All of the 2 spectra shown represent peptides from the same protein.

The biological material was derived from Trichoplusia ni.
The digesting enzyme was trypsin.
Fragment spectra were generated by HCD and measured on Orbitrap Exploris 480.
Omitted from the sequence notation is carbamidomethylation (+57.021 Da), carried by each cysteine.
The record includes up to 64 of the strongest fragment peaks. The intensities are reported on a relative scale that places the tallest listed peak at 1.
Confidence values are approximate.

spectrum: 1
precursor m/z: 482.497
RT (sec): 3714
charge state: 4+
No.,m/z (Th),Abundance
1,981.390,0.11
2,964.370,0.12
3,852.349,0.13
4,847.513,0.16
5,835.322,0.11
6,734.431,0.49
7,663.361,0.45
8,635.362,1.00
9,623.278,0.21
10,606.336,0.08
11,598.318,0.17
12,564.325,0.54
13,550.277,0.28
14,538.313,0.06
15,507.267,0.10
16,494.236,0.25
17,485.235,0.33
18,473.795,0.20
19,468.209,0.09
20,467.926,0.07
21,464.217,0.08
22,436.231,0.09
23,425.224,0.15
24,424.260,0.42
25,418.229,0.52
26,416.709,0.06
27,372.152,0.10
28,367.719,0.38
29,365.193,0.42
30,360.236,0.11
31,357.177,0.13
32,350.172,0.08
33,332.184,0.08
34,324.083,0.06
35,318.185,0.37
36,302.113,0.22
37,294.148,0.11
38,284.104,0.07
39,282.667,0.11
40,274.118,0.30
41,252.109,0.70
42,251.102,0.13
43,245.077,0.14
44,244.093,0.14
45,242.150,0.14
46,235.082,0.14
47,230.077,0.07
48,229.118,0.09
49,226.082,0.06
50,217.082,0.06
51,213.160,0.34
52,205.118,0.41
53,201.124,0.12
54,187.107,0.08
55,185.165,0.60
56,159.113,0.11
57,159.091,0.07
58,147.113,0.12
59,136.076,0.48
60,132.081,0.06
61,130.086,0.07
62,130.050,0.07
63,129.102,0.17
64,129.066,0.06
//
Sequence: NHIEENDEVLVAGFGRK
Posterior probability: 99%
Fragment assignments: 147.113 is y1, 360.236 is y3, 564.325 is y5, 282.667 is y5++, 635.362 is y6, 318.185 is y6++, 734.431 is y7, 367.719 is y7++, 847.513 is y8, 424.260 is y8++, 473.795 is y9++, 538.313 is y10++, 252.109 is b2, 365.193 is b3, 494.236 is b4, 623.278 is b5, 852.349 is b7, 981.390 is b8, 129.102 is y1-H2O, 130.086 is y1-NH3, 235.082 is b2-NH3, 835.322 is b7-NH3, 964.370 is b8-NH3, 129.066 is int(AG), 185.165 is int(VL-CO), 201.124 is int(EV-CO), 213.160 is int(VL), 217.082 is int(DE-CO), 226.082 is int(EN-H2O), 229.118 is int(EV), 230.077 is int(ND), 244.093 is int(EN), 245.077 is int(DE)

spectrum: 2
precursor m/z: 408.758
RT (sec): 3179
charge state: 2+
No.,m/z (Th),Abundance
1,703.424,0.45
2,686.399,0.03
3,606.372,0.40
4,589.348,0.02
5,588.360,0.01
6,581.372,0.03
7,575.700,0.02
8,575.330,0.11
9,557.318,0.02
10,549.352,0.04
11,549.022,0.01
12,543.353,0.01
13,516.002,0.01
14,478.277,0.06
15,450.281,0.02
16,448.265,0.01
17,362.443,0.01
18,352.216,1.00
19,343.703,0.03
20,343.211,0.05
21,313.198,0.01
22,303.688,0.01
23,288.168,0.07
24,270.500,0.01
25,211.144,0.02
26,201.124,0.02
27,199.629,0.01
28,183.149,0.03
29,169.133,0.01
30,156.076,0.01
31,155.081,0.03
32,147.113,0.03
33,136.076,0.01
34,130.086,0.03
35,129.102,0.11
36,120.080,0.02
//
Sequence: IPGVRFK
Posterior probability: 99%
Fragment assignments: 147.113 is y1, 450.281 is y3, 549.352 is y4, 606.372 is y5, 303.688 is y5++, 703.424 is y6, 352.216 is y6++, 211.144 is b2, 129.102 is y1-H2O, 130.086 is y1-NH3, 589.348 is y5-NH3, 686.399 is y6-NH3, 343.703 is y6-NH3++, 183.149 is a2, 155.081 is int(PG), 313.198 is int(GVR), 557.318 is int(PGVRF), 120.080 is imm. F

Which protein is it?
Small ribosomal subunit protein uS12 (LOC113494599, A0A7E5VKI7).

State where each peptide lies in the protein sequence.
NHIEENDEVLVAGFGRK (92-108), IPGVRFK (115-121).

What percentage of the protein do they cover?
The covered part amounts to 24 of 143 residues (17%).